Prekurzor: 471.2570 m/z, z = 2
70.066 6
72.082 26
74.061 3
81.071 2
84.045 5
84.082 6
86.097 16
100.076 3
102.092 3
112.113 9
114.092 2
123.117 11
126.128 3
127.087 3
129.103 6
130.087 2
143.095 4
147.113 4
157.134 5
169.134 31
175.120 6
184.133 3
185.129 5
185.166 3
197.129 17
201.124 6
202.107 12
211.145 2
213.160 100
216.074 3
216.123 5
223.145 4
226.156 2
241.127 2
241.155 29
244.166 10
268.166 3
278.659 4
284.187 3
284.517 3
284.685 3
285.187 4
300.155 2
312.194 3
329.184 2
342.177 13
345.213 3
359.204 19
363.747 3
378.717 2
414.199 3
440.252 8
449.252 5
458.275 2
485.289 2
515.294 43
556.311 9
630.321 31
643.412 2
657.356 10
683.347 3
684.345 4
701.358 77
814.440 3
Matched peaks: 175.120 [y1 +R] | 359.204 [y3 +PS] | 458.275 [y4 +V] | 515.294 [y5 +G] | 630.321 [y6 +D] | 701.358 [y7 +A] | 814.440 [y8 +L] | 241.155 [b2 +(+26.02)-TL] | 312.194 [b3 +A] | 342.177 [y3-17] | 683.347 [y7-18] | 223.145 [b2-18] | 100.076 [a1] | 213.160 [a2] | 157.134 [int. LA-28] | 169.134 [int. VP-28] | 185.129 [int. LA] | 197.129 [int. VP] | 300.155 [int. LAD] | 70.066 [immonium P] | 72.082 [immonium V] | 74.061 [immonium T] | 86.097 [immonium L/I]
Proposed sequence: (+26.02)-TLADGVPSR
Estimated confidence: likely
Next best: none in contention

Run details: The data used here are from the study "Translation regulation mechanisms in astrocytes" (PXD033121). Sample species: Mus musculus. The enzyme used for digestion was trypsin. The instrument in this experiment was Q Exactive HF; ions were fragmented by HCD.